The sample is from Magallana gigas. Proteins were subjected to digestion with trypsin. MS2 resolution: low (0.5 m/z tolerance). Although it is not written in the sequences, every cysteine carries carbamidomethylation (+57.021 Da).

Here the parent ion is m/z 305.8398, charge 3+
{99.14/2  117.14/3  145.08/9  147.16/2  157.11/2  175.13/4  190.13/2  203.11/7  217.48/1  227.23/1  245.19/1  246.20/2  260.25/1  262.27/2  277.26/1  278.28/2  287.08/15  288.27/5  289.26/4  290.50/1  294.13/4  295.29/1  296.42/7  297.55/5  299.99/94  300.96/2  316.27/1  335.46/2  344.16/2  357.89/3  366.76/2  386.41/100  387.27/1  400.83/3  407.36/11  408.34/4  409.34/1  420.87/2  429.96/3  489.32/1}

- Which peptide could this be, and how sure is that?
  1) GSGLHFAVK [99%]

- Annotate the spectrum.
  147.16 is y1 +K, 357.89 is y6++, 386.41 is y7++ +G, 429.96 is y8++ +S, 287.08 is y8+++, 145.08 is b2 +GS, 117.14 is a2

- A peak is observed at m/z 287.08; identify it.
  The signal at m/z 287.08 is annotated y8+++: the last 8 residues (SGLHFAVK), charge 3+.

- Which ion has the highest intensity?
  m/z 386.41 is due to y7++, that is, the last 7 residues (GLHFAVK), charge 2+.

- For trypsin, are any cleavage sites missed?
  It has none.

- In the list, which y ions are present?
  y1, y6, y7 and y8.